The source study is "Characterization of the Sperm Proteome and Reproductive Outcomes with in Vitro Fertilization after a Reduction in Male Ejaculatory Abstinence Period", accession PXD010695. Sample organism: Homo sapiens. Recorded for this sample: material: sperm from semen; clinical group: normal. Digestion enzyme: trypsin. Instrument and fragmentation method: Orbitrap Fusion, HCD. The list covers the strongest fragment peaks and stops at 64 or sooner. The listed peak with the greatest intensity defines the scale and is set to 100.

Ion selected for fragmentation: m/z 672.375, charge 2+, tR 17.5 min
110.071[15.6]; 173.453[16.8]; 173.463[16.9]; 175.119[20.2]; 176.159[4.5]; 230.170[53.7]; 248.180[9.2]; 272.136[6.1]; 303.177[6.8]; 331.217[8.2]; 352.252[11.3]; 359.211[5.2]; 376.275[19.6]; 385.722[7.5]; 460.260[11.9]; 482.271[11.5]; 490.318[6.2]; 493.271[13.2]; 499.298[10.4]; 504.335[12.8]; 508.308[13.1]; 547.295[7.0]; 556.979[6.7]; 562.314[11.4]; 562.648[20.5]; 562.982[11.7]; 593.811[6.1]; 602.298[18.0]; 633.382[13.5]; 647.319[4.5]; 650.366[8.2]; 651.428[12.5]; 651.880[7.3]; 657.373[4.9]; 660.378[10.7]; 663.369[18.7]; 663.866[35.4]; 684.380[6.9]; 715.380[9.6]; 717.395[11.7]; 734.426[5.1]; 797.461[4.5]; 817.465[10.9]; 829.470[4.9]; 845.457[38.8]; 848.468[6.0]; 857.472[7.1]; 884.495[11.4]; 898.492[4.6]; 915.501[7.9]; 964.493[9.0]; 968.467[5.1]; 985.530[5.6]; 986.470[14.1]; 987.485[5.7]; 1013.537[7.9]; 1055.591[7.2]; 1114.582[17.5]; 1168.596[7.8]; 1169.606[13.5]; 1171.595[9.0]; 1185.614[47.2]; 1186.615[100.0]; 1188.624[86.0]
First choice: (tmt)-TESLGQPLNR
Confidence in the match: 99%
Formula: C54[13C]4H99N16[15N]O19
Backbone bonds with an ion: 8 of 9
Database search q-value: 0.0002
Species: Homo sapiens
Precursor neutral mass: 1342.735 Da
Labelled peaks: 175.119 = y(1), 230.170 = tag ion, 272.136 = y(2)-NH3, 331.217 = b(1), 460.260 = b(2), 482.271 = y(4)-NH3, 499.298 = y(4), 547.295 = b(3), 660.378 = b(4), 663.369 = precursor-H2O^2, 663.866 = precursor-NH3^2, 684.380 = y(6), 717.395 = b(5), 797.461 = y(7), 817.465 = a(6), 845.457 = b(6), 884.495 = y(8), 1013.537 = y(9), 1055.591 = b(8)